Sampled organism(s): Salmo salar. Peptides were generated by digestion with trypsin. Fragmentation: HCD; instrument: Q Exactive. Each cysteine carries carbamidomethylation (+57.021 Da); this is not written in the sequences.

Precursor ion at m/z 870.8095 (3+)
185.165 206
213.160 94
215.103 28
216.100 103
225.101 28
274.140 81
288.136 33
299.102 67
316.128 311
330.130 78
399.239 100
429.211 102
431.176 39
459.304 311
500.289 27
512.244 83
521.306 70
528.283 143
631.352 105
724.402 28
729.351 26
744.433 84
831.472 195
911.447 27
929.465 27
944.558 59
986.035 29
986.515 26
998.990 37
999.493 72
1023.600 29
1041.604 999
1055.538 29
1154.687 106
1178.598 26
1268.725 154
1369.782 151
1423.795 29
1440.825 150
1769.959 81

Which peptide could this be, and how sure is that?
VIWEITVDDVATNLPLSLGDGKVR
Reliability: confident

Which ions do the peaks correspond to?
185.165 is a2, 213.160 is b2, 215.103 is VD internal, 216.100 is TN internal, 288.136 is WE-CO internal, 316.128 is WE internal, 330.130 is VDD internal, 399.239 is b3, 429.211 is IWE internal, 431.176 is TVDD internal, 459.304 is y4, 500.289 is a4, 521.306 is y10++, 528.283 is b4, 631.352 is y6, 724.402 is b6-H2O, 744.433 is y7, 831.472 is y8, 944.558 is y9, 1023.600 is y10-H2O, 1041.604 is y10, 1154.687 is y11, 1268.725 is y12, 1369.782 is y13, 1423.795 is y14-NH3, 1440.825 is y14, 1769.959 is y17